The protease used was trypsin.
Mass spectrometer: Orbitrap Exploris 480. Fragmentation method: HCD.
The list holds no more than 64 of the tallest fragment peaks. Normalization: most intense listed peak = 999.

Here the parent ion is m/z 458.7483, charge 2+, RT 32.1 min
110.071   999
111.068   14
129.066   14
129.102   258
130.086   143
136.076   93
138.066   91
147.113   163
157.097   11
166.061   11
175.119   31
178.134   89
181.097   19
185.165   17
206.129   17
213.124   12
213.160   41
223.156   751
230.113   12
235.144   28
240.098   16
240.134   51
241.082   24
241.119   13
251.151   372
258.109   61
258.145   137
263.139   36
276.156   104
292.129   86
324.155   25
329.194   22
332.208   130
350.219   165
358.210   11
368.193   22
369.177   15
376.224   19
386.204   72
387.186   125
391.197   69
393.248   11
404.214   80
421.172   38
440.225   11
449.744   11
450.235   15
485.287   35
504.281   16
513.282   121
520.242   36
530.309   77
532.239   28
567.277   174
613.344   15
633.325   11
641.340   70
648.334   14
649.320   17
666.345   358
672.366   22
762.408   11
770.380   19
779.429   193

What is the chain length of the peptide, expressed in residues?
It contains 7 residues.

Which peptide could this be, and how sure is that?
HIVYQEK
Certainty: almost certain, 99%

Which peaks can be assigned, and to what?
110.071 → Imm-H
129.102 → y1-H2O
130.086 → y1-NH3
136.076 → Imm-Y
147.113 → y1
185.165 → int IV-CO
213.160 → int IV
223.156 → a2
230.113 → int QE-CO
235.144 → int VY-CO
240.098 → int QE-H2O
251.151 → b2
258.109 → int QE
258.145 → y2-H2O
263.139 → int VY
276.156 → y2
292.129 → int YQ
332.208 → b3-H2O
350.219 → b3
376.224 → int IVY
386.204 → y3-H2O
387.186 → y3-NH3
391.197 → int VYQ
404.214 → y3
421.172 → int YQE
449.744 → prec-H2O++
450.235 → prec-NH3++
485.287 → a4
504.281 → int IVYQ
513.282 → b4
520.242 → int VYQE
567.277 → y4
613.344 → a5
641.340 → b5
648.334 → y5-H2O
649.320 → y5-NH3
666.345 → y5
762.408 → y6-NH3
770.380 → b6
779.429 → y6